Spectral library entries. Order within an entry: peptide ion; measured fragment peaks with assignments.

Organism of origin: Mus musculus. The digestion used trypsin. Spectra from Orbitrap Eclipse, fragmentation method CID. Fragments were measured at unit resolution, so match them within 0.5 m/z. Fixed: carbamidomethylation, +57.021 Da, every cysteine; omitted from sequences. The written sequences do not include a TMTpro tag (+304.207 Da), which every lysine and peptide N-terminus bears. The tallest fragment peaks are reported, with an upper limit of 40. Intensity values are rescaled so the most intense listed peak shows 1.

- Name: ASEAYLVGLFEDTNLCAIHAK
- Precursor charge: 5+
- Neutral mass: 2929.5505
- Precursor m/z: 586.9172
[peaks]
330.23: 0.05 = y3^2
413.99: 0.26 = b5^2
422.47: 0.06 = y5^2
451.51: 0.08 = y1
470.57: 0.71 = b6^2
502.61: 0.40 = y6^2
519.84: 0.45
520.58: 0.36
522.70: 0.06
526.20: 0.05 = y11^3
527.33: 0.07
548.66: 0.29 = b8^2
558.89: 0.08 = y7^2
559.54: 0.09
564.64: 0.10
568.35: 0.05
569.51: 0.11
575.32: 0.42 = y12^3
605.14: 0.12 = b9^2
607.37: 0.05
612.91: 0.17 = y13^3
616.08: 0.19 = y8^2
626.15: 0.36
632.05: 0.99 = y14^3
659.19: 0.24
663.50: 0.20 = b4
665.02: 1.00 = y15^3
666.44: 0.05 = y9^2
678.55: 0.08 = b10^2
697.05: 0.08
702.73: 0.35 = y16^3
715.36: 0.05
722.41: 0.06
724.14: 0.15 = y10^2
757.20: 0.16 = y17^3
788.79: 0.14 = y11^2
826.58: 0.25 = b5
827.63: 0.06 = b5 13C
862.21: 0.08 = y12^2
939.60: 0.09 = b6
Reliability: 99%

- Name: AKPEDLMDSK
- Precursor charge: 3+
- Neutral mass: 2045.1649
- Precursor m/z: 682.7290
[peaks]
376.27: 0.02 = b1
404.79: 0.05 = b2^2
451.40: 0.02 = y1
517.84: 0.02
538.45: 0.14 = y2
575.43: 0.28 = b5^2
632.03: 0.10 = b6^2
647.96: 0.01
650.76: 0.02
651.40: 0.02
652.37: 0.02
653.51: 0.07 = y3
656.41: 0.04
661.56: 0.07
697.58: 0.03 = b7^2
755.01: 0.20 = b8^2
784.48: 0.05 = y4
798.39: 0.02
808.68: 0.02 = b2
836.26: 0.03 = y9^2
862.51: 0.01
871.58: 0.02
897.57: 0.14 = y5
898.72: 0.02 = y5 13C
909.13: 0.12
935.58: 0.05
936.16: 0.03
936.64: 0.02
943.06: 0.03
944.57: 1.00
945.64: 0.21
946.54: 0.08
958.53: 0.03
959.39: 0.02
991.69: 0.02
1012.63: 0.03 = y6
1149.72: 0.01 = b5
1238.59: 0.08 = y8
1350.67: 0.02
1730.07: 0.02
Reliability: 99%

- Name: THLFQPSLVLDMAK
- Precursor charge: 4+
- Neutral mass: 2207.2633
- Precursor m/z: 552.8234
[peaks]
229.18: 0.03
327.31: 0.04 = y3^2
328.19: 0.02
384.79: 0.03 = y4^2
388.39: 0.03
394.95: 0.04
441.61: 0.03
443.60: 0.09
450.29: 0.03
451.48: 1.00 = y1
452.98: 0.06
466.47: 0.06 = b5^2
481.34: 0.12
487.16: 0.32
503.89: 0.06
519.70: 0.16
522.58: 0.51 = y2
524.06: 0.03
538.47: 0.03
539.51: 0.04
543.72: 0.02
563.29: 0.25
568.58: 0.12
580.86: 0.09
587.06: 0.71
604.12: 0.29
605.82: 0.03
614.98: 0.06 = b8^2
615.62: 0.04
653.60: 0.04 = y3
664.44: 0.22 = b9^2
665.21: 0.16
685.68: 0.10
721.34: 0.15 = b10^2
768.49: 0.03 = y4
778.44: 0.44 = b11^2
779.13: 0.74
788.49: 0.02
843.94: 0.04 = b12^2
844.69: 0.09
Reliability: 99%

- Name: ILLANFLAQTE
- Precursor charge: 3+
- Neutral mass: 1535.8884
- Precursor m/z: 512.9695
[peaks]
249.13: 0.14 = y2
322.64: 0.25
345.78: 0.17
358.23: 0.48 = b4^2
402.52: 0.15
403.42: 0.10
415.34: 0.15 = b5^2
430.26: 0.25 = y4-H2O
430.75: 0.14
431.21: 0.17
447.22: 0.09
448.67: 0.13
464.02: 0.17
488.82: 1.00 = b6^2
494.90: 0.18
501.26: 0.68
504.14: 0.13
504.73: 0.16
531.50: 0.11 = b2
536.90: 0.19
543.33: 0.15
545.59: 0.45 = b7^2
561.35: 0.13 = y5
580.87: 0.21 = b8^2
581.45: 0.14
644.59: 0.47 = b3
690.10: 0.11
695.53: 0.75 = b10^2
715.61: 0.17 = b4
804.45: 0.15
805.40: 0.09
829.62: 0.13 = b5
858.54: 0.12
863.47: 0.11
864.55: 0.18
865.43: 0.10
866.32: 0.21
867.49: 0.16
869.96: 0.37
906.56: 0.15
Reliability: 99%